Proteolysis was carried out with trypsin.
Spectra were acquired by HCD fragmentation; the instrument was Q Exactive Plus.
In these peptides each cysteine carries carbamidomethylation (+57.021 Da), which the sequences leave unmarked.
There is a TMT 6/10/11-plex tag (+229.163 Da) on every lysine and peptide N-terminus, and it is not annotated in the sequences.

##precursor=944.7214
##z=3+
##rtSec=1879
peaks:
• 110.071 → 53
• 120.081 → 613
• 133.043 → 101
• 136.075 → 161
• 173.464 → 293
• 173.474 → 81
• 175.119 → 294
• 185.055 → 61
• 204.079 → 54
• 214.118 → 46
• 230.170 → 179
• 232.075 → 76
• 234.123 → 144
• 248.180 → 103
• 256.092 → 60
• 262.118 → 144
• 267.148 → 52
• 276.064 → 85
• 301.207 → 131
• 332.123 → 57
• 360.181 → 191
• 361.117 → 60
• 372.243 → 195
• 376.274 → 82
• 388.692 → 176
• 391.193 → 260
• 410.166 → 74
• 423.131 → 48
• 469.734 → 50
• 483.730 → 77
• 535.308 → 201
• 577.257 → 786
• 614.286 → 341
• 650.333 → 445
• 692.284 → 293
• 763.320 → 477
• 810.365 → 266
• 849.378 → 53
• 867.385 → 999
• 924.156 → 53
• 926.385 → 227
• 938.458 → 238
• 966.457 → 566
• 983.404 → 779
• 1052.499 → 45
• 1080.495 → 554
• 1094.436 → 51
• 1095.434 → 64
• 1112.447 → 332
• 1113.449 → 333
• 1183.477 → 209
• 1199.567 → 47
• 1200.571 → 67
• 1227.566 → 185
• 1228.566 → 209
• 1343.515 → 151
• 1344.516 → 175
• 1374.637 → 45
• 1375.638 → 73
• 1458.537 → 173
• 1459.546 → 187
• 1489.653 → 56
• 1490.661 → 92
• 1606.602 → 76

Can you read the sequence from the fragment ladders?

The precursor ion (m/z 944.7214, charge 3+) has a neutral mass of 2831.142 Da.

From the C-terminus, the y series, with water plus one proton (19.018) as its origin:
y1 175.119: +156.101 = R
y3 391.193: +216.074 = tentatively D + T, or E + S, order unknown
y 577.257: +186.064 = tentatively W, or A + D, or E + G, order unknown
y 692.284: +115.027 = D
y 763.320: +71.036 = A
y 926.385: +163.065 = Y
y 983.404: +57.019 = G
y 1112.447: +129.043 = E
y 1183.477: +71.030 = A
y 1343.515: +160.038 = C(+57.02)
y 1458.537: +115.022 = D
Subtract the last y ion from the whole peptide (MH+): 1373.61 = an unassigned stretch

Series: b; read from: N-terminus; start: a proton (1.007):
b1 301.207: +300.200 = A with the terminal +229.16
b2 372.243: +71.036 = A
b3 535.308: +163.065 = Y
b4 650.333: +115.025 = D
b5 810.365: +160.032 = C(+57.02)
b6 867.385: +57.020 = G
b7 966.457: +99.072 = V
b8 1080.495: +114.038 = N
b9 1227.566: +147.071 = F
b10 1374.637: +147.071 = F
b11 1489.653: +115.016 = D

Result: AAYDCGVNFFDCAEGYAD[186.064 Da][216.074 Da]R, incomplete where a mass is shown.

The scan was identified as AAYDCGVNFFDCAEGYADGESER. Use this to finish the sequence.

The gap of 186.064 is GE, calculated 186.064.
The gap of 216.074 is SE, calculated 216.075.
The peptide's calculated mass is 2831.164 Da.

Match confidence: fairly confident, 90%
Identified fragments: b6 at 867.385 | y5 at 577.257 | y9 at 983.404 | F immonium at 120.081 | b7 at 966.457 | b8 at 1080.495 | y7 at 763.320 | b4 at 650.333 | y10 13C at 1113.449 | y10 at 1112.447 | y1 at 175.119 | y6 at 692.284 | b5 at 810.365 | y3 at 391.193 | a7 at 938.458 | y8 at 926.385 | b9 13C at 1228.566 | y11 at 1183.477 | b3 at 535.308 | b2 at 372.243 | y13 13C at 1459.546 | b9 at 1227.566 | cleaved tag at 230.170 | y12 13C at 1344.516 | y13 at 1458.537 | Y immonium at 136.075 | y12 at 1343.515 | int(NF-CO) at 234.123 | int(NF) at 262.118 | b1 at 301.207 | C(cam) immonium at 133.043 | b11 13C at 1490.661 | int(DC) at 276.064 | int(CA) at 232.075 | b10 13C at 1375.638 | a9 13C at 1200.571 | y10-H2O 13C at 1095.434 | int(CAE) at 361.117 | b11 at 1489.653 | int(CA-CO) at 204.079 | b6-H2O at 849.378 | y10-H2O at 1094.436 | int(FDC) at 423.131 | a9 at 1199.567 | int(VN) at 214.118 | a8 at 1052.499 | b10 at 1374.637